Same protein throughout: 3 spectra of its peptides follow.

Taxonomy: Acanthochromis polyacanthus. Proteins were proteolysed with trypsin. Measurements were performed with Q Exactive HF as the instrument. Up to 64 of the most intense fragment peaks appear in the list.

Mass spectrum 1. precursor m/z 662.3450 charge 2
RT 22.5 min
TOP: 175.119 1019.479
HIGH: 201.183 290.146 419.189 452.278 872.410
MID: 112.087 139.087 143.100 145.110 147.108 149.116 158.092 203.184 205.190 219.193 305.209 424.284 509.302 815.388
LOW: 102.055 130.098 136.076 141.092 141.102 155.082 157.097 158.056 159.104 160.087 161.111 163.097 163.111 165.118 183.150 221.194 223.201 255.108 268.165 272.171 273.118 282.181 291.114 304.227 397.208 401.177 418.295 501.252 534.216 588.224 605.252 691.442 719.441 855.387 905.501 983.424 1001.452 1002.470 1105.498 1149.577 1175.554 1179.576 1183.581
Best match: [iTRAQ8plex]-FGPLADEDR (confidence 0.99)
Identified fragments:
102.06: E immonium
112.09: R-NH3 immonium
155.08: int. GP
158.09: y1-NH3
175.12: y1
268.17: int. GPL
273.12: y2-NH3
282.18: int. PLA
290.15: y2
397.21: int. PLAD
401.18: y3-H2O
419.19: y3
424.28: a1
452.28: b1
509.30: b2
534.22: y4
588.22: y5-NH3
605.25: y5
691.44: a4
719.44: b4
815.39: y7
855.39: y8-NH3
872.41: y8
905.50: b6
1149.58: b8

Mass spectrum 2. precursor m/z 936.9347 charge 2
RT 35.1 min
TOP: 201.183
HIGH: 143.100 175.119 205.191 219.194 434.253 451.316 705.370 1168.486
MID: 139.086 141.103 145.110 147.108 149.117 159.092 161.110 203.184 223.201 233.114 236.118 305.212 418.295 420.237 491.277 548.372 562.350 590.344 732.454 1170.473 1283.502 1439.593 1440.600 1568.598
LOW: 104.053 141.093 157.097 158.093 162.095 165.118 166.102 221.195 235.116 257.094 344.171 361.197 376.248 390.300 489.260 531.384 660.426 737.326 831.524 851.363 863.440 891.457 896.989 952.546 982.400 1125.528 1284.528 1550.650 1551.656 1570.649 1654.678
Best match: [iTRAQ8plex]-EGVDWMNNMMWR (confidence 0.90)
Identified fragments:
104.05: M immonium
158.09: y1-NH3
159.09: W immonium
175.12: y1
305.21: intact tag
344.17: y2-NH3
361.20: y2
434.25: b1
491.28: b2
562.35: a3
590.34: b3
705.37: b4
737.33: y5
851.36: y6
891.46: b5
982.40: y7
1168.49: y8
1283.50: y9
1439.59: y11
1440.60: y11+i

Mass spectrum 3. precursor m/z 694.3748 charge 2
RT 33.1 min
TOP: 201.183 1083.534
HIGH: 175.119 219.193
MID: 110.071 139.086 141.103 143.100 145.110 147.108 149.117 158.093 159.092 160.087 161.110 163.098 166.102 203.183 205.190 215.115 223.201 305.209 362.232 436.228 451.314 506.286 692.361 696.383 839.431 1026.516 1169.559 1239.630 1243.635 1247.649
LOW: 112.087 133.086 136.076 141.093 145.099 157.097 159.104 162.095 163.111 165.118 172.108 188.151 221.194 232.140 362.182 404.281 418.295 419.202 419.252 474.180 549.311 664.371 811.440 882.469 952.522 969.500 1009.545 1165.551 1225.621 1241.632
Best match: [iTRAQ8plex]-GGSWFLGFGR (confidence 0.99)
Identified fragments:
112.09: R-NH3 immonium
158.09: y1-NH3
159.09: W immonium
175.12: y1
215.12: y2-NH3
232.14: y2
305.21: intact tag
362.18: y3-NH3
362.23: b1
419.20: y4-NH3
419.25: b2
436.23: y4
506.29: b3
549.31: y5
664.37: a4
692.36: b4
696.38: y6
811.44: a5
839.43: b5
882.47: y7
952.52: b6
969.50: y8
1009.55: b7
1026.52: y9

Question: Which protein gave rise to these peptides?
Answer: NADH dehydrogenase [ubiquinone] flavoprotein 1, mitochondrial (NDUFV1, A0A3Q1G279).

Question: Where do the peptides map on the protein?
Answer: FGPLADEDR (88-96), GGSWFLGFGR (314-323), EGVDWMNNMMWR (443-454).

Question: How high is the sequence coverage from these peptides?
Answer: Covered: 31 of 517 residues = 6%.